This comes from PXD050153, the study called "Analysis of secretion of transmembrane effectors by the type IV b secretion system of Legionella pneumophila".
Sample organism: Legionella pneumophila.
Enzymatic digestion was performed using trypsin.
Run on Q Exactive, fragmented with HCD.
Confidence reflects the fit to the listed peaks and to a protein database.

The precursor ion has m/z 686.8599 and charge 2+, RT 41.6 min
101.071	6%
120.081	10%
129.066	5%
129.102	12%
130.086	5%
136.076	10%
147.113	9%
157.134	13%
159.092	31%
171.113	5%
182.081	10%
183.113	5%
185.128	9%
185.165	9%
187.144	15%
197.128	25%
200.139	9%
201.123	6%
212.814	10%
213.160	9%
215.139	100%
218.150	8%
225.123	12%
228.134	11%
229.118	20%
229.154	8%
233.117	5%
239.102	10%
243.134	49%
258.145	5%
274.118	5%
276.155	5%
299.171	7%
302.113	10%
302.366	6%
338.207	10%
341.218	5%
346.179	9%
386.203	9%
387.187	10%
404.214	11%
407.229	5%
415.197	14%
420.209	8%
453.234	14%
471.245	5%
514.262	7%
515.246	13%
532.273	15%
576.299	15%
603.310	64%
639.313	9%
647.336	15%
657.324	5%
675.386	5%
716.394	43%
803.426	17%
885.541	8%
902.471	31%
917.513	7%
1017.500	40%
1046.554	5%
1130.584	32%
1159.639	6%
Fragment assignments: Q immonium (101.071); y1-H2O (129.102); y1-NH3 (130.086); y1 (147.113); int. LA-CO (157.134); W immonium (159.092); int. LA (185.128); int. LD-CO (201.123); a2 (215.139); b2-H2O (225.123); int. LD (229.118); b2 (243.134); y2-H2O (258.145); int. DW-CO (274.118); y2 (276.155); int. DW (302.113); b3-H2O (338.207); y3-H2O (386.203); y3-NH3 (387.187); y3 (404.214); int. LDW (415.197); b4-H2O (453.234); b4 (471.245); y4-H2O (514.262); y4-NH3 (515.246); y4 (532.273); y5 (603.310); b5-H2O (639.313); b5 (657.324); y6 (716.394); y7 (902.471); y8 (1017.500); y9 (1130.584)
Likeliest peptide: EILDWLAQQEK
Conf.: 99%
Alternatives: nothing close
Chemical formula: C62H97N15O20
Monoisotopic mass: 1371.7034 Da
Error: +1.3 ppm
Intensity explained: 69%
Bond coverage: 9 of 10
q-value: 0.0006
Measured neutral mass: 1371.705 Da
Order taken from the database: E1-I2